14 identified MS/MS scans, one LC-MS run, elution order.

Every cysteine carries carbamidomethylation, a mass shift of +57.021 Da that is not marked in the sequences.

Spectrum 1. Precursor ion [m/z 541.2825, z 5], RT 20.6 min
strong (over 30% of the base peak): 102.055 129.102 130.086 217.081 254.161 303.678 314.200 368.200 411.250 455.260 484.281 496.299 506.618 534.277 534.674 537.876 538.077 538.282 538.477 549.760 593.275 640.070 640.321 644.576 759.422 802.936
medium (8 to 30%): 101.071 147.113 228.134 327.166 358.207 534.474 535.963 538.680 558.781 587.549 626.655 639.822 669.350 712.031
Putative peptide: RPNKQEESESPVERPLKENPPNK (fairly high)
Peak annotations: Imm-Q 101.071, Imm-E 102.055, y1-H2O 129.102, y1-NH3 130.086, y1 147.113, int. ES 217.081, y4++ 228.134, b2 254.161, b5-H2O++ 303.678, y3 358.207, b3 368.200, y4 455.260, b4 496.299, y13+++ 506.618, precursor-NH3^5 537.876, precursor-NH3^5 isotope 538.077, precursor-NH3^5 2nd isotope 538.282, b9++ 549.760, b10++ 593.275, b18+++ 712.031, y13++ 759.422, y14++ 802.936

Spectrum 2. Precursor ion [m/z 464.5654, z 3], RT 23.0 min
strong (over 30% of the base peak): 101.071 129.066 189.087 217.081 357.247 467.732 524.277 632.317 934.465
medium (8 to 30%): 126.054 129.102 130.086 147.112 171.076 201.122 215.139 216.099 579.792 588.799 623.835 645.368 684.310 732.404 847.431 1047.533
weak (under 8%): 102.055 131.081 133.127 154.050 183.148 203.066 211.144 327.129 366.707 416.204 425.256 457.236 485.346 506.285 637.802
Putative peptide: GASEISDSCKPLK (high)
Peak annotations: a2 101.071, Imm-E 102.055, b2 129.066, y1-H2O 129.102, y1-NH3 130.086, y1 147.112, int. PL-CO 183.148, int. SE-CO 189.087, int. IS 201.122, int. SD 203.066, int. PL 211.144, b3 216.099, int. SE 217.081, b4-H2O 327.129, y3 357.247, y6++ 366.707, y8++ 467.732, y4 485.346, y9++ 524.277, y10-H2O++ 579.792, y10++ 588.799, y11++ 632.317, y5 645.368, y6 732.404, y7 847.431, y8 934.465, y9 1047.533

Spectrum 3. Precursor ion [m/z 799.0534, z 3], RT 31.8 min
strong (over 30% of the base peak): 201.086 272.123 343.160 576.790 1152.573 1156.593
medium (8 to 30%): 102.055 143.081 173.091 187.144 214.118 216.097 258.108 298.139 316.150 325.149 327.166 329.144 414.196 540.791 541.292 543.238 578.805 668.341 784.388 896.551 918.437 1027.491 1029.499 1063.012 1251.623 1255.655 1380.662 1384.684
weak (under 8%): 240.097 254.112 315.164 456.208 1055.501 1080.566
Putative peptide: AEAAAEQSASVEVPSSNVQQHQK (fairly high)
Peak annotations: Imm-E 102.055, int. AA 143.081, a2 173.091, b2 201.086, int. NV 214.118, int. QS 216.097, int. EQ-H2O 240.097, b3-H2O 254.112, int. EQ 258.108, b3 272.123, int. SVE-H2O 298.139, a4 315.164, int. SVE 316.150, b4-H2O 325.149, int. AEQ 329.144, b4 343.160, b5 414.196, b6 543.238, y10++ 576.790, y5 668.341, y17-NH3++ 918.437, y10 1152.573

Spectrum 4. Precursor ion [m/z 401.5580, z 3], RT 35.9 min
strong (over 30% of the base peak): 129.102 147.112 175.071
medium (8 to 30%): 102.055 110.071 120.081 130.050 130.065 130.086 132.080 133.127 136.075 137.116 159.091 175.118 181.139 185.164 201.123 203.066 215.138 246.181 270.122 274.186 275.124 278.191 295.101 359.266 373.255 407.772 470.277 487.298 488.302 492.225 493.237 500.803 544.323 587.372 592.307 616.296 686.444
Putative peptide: DSGEKVVEIVK (high)
Peak annotations: Imm-E 102.055, y1-H2O 129.102, y1-NH3 130.086, y1 147.112, a2 175.071, b2 203.066, y2 246.181, y3 359.266, y7++ 407.772, y4 488.302, y9++ 500.803, y10++ 544.323, y5 587.372, b6 616.296, y6 686.444

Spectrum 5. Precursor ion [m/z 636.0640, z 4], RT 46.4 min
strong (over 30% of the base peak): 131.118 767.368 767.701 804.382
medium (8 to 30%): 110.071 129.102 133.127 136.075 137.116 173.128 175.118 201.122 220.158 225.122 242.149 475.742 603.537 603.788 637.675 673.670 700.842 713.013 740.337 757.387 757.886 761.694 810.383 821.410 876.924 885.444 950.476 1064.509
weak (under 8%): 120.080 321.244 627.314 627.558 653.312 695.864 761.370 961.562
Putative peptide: LQYTEHQQLEGWKWNRPGDR (fairly high)
Peak annotations: Imm-H 110.071, Imm-Y 136.075, y1 175.118, b2-NH3 225.122, b2 242.149, y10-H2O++ 627.314, y11++ 700.842, y17+++ 713.013, y12++ 757.387, y12++ isotope 757.886, y18+++ 767.368, y18+++ isotope 767.701, b13++ 821.410, y14-NH3++ 876.924, y14++ 885.444

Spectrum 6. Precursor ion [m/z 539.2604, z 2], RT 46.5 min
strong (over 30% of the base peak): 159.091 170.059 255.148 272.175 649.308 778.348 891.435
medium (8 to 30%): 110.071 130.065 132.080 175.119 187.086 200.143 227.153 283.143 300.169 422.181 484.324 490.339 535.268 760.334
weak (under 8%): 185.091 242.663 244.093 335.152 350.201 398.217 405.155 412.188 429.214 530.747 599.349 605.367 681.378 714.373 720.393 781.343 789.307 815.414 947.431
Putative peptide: WLENISCR (high)
Peak annotations: Imm-W 159.091, y1 175.119, int. EN 244.093, a2 272.175, b2 300.169, y2 335.152, y3-NH3 405.155, y3 422.181, b3 429.214, precursor-NH3++ 530.747, y4 535.268, y5 649.308, y6-H2O 760.334, y6 778.348, y7 891.435

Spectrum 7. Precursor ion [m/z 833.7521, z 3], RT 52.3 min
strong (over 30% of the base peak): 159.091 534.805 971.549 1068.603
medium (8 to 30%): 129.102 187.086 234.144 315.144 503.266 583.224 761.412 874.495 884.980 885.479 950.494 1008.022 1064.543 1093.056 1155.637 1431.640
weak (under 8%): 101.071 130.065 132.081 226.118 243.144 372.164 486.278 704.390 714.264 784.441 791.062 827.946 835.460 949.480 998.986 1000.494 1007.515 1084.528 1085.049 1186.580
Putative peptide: GAWGNNMNSGLNKSPPLGGAQTISK (high)
Peak annotations: a2 101.071, y1-H2O 129.102, Imm-W 159.091, y2 234.144, int. NK 243.144, b3 315.144, b4 372.164, y10++ 486.278, y11++ 534.805, b6-NH3 583.224, y7 704.390, b7-NH3 714.264, y8 761.412, y16++ 784.441, y23+++ 791.062, y17++ 827.946, y9 874.495, y18++ 884.980, y18++ isotope 885.479, y19++ 950.494, y10 971.549, y20++ 1007.515, y20++ isotope 1008.022, y21++ 1064.543, y11 1068.603, y22-NH3++ 1084.528, y22++ 1093.056, y12 1155.637, b14 1431.640

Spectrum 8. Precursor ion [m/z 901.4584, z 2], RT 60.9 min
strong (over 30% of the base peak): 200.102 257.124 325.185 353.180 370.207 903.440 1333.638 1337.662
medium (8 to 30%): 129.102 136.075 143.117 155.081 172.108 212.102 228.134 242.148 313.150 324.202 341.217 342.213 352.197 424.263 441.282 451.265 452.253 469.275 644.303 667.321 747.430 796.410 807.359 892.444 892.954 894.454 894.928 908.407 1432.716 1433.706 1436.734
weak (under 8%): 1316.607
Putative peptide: QAGIVPNTITYGYYNK (fairly high)
Peak annotations: y1-H2O 129.102, Imm-Y 136.075, a2 172.108, b2 200.102, int. PN 212.102, int. AGI 242.148, b3 257.124, int. PNT 313.150, int. AGIV 341.217, a4 342.213, b4-H2O 352.197, b4-NH3 353.180, b4 370.207, a5 441.282, b5-H2O 451.265, b5-NH3 452.253, b5 469.275, y5 644.303, y11++ 667.321, y6 807.359, precursor-H2O++ 892.444, precursor-NH3++ 892.954, y7 908.407, y11-NH3 1316.607, y11 1333.638, y12 1432.716

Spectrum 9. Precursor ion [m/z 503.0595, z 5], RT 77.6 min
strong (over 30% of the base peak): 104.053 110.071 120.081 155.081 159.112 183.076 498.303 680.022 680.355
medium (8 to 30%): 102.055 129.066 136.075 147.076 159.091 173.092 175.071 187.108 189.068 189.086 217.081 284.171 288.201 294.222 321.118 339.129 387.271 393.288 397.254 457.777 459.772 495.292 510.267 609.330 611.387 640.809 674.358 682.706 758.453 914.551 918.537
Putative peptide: EASSVSEELHKEVQEAFLTLHK (fairly high)
Peak annotations: a1 102.055, Imm-H 110.071, Imm-F 120.081, a2 173.092, b2-H2O 183.076, y2 284.171, y3 397.254, y4 498.303, y5 611.387, y17+++ 680.022, y17+++ isotope 680.355, y6 758.453

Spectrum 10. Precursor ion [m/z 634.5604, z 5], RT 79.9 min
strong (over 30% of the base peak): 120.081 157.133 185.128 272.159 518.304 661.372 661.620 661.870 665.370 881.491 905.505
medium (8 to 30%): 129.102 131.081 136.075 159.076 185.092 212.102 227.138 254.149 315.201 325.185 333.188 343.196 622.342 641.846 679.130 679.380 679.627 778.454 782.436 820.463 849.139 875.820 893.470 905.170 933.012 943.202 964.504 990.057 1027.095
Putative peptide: LASALAPSIYEHEDIKKGILLQLFGGTRK (fairly high)
Peak annotations: Imm-F 120.081, y1-H2O 129.102, int. AS-CO 131.081, Imm-Y 136.075, a2 157.133, int. AS 159.076, int. PS 185.092, b2 185.128, b3-H2O 254.149, b3 272.159, a4 315.201, b4-H2O 325.185, y6++ 333.188, b4 343.196, y5 518.304, y6 665.370, y7 778.454, y20+++ 782.436, y22+++ 849.139, y23+++ 881.491, y24+++ 905.170, y24+++ isotope 905.505, y18++ 1027.095

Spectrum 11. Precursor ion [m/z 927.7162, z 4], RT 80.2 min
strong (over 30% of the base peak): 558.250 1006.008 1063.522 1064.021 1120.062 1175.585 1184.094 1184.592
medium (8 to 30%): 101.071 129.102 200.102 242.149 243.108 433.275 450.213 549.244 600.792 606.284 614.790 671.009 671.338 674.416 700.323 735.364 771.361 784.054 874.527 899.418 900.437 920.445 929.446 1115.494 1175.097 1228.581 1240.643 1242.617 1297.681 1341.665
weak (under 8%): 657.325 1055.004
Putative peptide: NQKDDVAQTDLLQIDPNFGSKEDFDSLLQSAKK (fairly high)
Peak annotations: Imm-Q 101.071, y1-H2O 129.102, int. AQ 200.102, int. LQ 242.149, b2 243.108, y4 433.275, b8++ 450.213, b10-H2O++ 549.244, b10++ 558.250, b11-NH3++ 606.284, b11++ 614.790, y18+++ 671.009, b12++ 671.338, y6 674.416, b6 700.323, b13++ 735.364, b7 771.361, y8 874.527, b8 899.418, y18++ 1006.008, y19-NH3++ 1055.004, y19++ 1063.522, y19++ isotope 1064.021, b10 1115.494, y20++ 1120.062, y21-H2O++ 1175.097, y21-NH3++ 1175.585, y21++ 1184.094, y21++ isotope 1184.592, b11 1228.581, y22++ 1240.643, b12 1341.665

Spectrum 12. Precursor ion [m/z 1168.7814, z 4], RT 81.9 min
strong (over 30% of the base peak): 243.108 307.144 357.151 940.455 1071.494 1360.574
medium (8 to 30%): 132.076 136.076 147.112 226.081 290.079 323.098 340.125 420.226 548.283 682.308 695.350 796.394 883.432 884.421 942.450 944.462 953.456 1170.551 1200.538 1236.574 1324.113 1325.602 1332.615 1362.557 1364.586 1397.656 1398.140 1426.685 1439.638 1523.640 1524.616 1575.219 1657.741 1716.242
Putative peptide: NQNPDLTGLCEPTPQDHIKVTQEQYELYCEMGSTFQLCK (fairly high)
Peak annotations: Imm-Y 136.076, y1 147.112, b2-NH3 226.081, b2 243.108, int. CE 290.079, y2 307.144, b3-NH3 340.125, b3 357.151, y3 420.226, y4 548.283, b6 682.308, y5 695.350, y6 796.394, y7 883.432, y8 940.455, b9 953.456, y9 1071.494, y10 1200.538, y11 1360.574, y12 1523.640, b27++ 1575.219

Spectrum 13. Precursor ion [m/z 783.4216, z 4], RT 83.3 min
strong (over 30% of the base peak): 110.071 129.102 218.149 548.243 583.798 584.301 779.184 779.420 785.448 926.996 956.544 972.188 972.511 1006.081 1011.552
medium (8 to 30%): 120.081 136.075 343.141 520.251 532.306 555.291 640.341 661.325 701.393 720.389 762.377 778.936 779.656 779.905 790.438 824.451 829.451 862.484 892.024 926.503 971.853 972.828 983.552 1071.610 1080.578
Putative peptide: (pyro)-QGELHLTPLHGILQLRPSFSYLDKADAK (fairly high)
Peak annotations: Imm-H 110.071, Imm-F 120.081, y1-H2O 129.102, Imm-Y 136.075, y2 218.149, a5 520.251, y5 532.306, b5 548.243, b10++ 555.291, b11++ 583.798, b11++ isotope 584.301, b12++ 640.341, b6 661.325, y19+++ 720.389, b7 762.377, y21+++ 790.438, y16++ 926.503, b26+++ 971.853, b26+++ isotope 972.188, b9 972.511, y18++ 1011.552

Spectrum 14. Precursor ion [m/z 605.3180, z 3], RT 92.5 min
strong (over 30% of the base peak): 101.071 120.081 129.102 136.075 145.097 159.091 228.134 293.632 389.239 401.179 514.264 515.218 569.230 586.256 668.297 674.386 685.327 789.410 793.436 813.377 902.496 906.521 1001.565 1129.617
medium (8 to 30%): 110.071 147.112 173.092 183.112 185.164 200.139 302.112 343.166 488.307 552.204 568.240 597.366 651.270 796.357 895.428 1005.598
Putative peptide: TANNNAVQVIDWVLEK (high)
Peak annotations: Imm-Q 101.071, y1-H2O 129.102, a2 145.097, y1 147.112, Imm-W 159.091, b2 173.092, int. VQ-CO 200.139, int. VQ 228.134, int. DW 302.112, y3 389.239, b4 401.179, y4 488.307, int. VIDW 514.264, b5 515.218, b6-H2O 568.240, b6-NH3 569.230, b6 586.256, b7-NH3 668.297, y5 674.386, b7 685.327, y6 789.410, b8-NH3 796.357, b8 813.377, b9-NH3 895.428, y7 902.496, y8 1001.565, y9 1129.617

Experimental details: Sample from Homo sapiens. The sample: extract: whole proteome; method: triplex SILAC (light/medium/heavy), basic reversed-phase fractionation, Q Exactive; silac mix: light lenalidomide 1 uM, medium lenalidomide 10 uM, heavy DMSO; fraction: 11. The peptides result from digestion with trypsin. The spectra were recorded with HCD fragmentation.